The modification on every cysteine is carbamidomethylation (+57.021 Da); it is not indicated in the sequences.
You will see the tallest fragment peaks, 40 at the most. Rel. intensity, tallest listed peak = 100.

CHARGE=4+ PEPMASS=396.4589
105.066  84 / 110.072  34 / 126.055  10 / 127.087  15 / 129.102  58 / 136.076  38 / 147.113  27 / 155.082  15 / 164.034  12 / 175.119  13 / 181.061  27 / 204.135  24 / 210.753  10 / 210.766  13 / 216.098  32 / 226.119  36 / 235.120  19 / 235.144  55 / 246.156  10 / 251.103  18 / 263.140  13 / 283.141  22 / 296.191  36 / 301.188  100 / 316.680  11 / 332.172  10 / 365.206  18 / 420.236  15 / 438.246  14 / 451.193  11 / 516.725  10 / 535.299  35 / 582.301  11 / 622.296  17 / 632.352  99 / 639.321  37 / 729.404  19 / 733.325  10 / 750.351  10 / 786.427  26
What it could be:
1) SQGGNKPQGPPPHPGK, near certain
Molecular formula: C68H107N23O21
Bonds covered: 9 of 15
Protein match: Basic salivary proline-rich protein 3 (PRB3, Q04118)
Protein's organism: Homo sapiens
Precursor neutral mass: 1581.806 Da
Identified fragments: {"147.113": "y1", "204.135": "y2", "301.188": "y3", "438.246": "y4", "535.299": "y5", "632.352": "y6", "316.680": "y6^2", "729.404": "y7", "365.206": "y7^2", "786.427": "y8", "216.098": "b2", "129.102": "y1-18", "420.236": "y4-18", "127.087": "int(GP-28)", "155.082": "int(GP)", "226.119": "int(PQ)", "235.120": "int(PH)", "283.141": "int(PQG)", "332.172": "int(PPH)", "110.072": "imm. H"}

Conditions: The sample under study is from Homo sapiens. Recorded for this sample: material: stimulated saliva; extract: LysC and trypsin digest; method: nano-LC C18 reversed phase, Q Exactive HF, top12 DDA HCD. Fragmentation: HCD.